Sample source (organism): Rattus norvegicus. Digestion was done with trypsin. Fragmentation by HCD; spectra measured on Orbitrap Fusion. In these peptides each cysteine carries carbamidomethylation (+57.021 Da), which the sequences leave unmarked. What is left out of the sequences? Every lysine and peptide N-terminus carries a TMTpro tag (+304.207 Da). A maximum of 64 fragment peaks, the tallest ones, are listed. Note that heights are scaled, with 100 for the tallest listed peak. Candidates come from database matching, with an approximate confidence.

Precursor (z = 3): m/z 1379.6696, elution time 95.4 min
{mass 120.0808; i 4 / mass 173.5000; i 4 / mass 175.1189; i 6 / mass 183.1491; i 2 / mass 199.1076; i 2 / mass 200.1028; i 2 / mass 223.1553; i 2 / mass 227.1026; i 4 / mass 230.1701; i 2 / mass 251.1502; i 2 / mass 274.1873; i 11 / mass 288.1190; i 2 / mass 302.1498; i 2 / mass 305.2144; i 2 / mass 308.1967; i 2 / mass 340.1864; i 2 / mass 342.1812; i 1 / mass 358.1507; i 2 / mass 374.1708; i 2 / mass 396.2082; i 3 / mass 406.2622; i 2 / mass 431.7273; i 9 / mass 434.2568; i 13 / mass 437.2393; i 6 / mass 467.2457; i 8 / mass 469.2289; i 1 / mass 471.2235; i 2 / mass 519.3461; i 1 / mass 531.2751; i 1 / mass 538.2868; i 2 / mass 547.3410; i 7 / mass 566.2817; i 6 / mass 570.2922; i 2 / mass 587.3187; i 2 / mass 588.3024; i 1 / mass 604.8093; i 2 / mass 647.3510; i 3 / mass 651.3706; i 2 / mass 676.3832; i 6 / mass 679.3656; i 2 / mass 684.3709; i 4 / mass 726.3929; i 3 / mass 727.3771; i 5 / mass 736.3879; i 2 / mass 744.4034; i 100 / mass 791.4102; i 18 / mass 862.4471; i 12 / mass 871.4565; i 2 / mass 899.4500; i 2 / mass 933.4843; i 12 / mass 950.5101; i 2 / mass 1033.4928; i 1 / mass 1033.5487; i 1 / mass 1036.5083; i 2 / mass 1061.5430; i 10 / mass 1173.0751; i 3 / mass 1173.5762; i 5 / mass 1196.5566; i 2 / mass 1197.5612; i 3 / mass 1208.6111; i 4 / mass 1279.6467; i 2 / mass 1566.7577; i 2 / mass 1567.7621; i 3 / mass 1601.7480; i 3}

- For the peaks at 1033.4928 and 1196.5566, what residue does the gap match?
  The residue mass of tyrosine (Y) is 163.0633, which matches the gap of 163.0638.

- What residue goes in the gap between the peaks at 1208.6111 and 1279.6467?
  The gap is 71.0356, which matches alanine (A), residue mass 71.0371.

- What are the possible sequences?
  EIEDAAQFATADPEPPLEELGYHIYSSDPPFEVR
Certainty: 99%
Other candidates: none

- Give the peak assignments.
  744.4034: y6; 791.4102: b4; 434.2568: b1; 933.4843: b6; 862.4471: b5; 274.1873: y2; 1061.5430: b7; 547.3410: b2; 437.2393: int. EPPL; 676.3832: b3; 566.2817: int. PPLEE; 175.1189: y1; 1173.5762: y20²⁺+i; 727.3771: y6-NH3; 227.1026: int. PE; 120.0808: immonium F; 1208.6111: b8; 1197.5612: y32³⁺; 726.3929: y6-H2O; 1567.7621: b12+i; 647.3510: y5; 1173.0751: y20²⁺; 223.1553: int. HI-CO; 308.1967: int. PPL; 1566.7577: b12; 1279.6467: b9; 1196.5566: y10; 471.2235: int. PPFE; 251.1502: int. HI; 679.3656: int. PPLEEL; 570.2922: int. PPFEV; 358.1507: int. GYH; 199.1076: int. PE-CO; 288.1190: int. TAD; 406.2622: a1; 200.1028: int. AQ; 340.1864: int. PLE; 305.2144: whole tag; 374.1708: int. PFE; 342.1812: int. PPF; 1033.5487: a7; 1033.4928: y9; 469.2289: int. PLEE; 519.3461: a2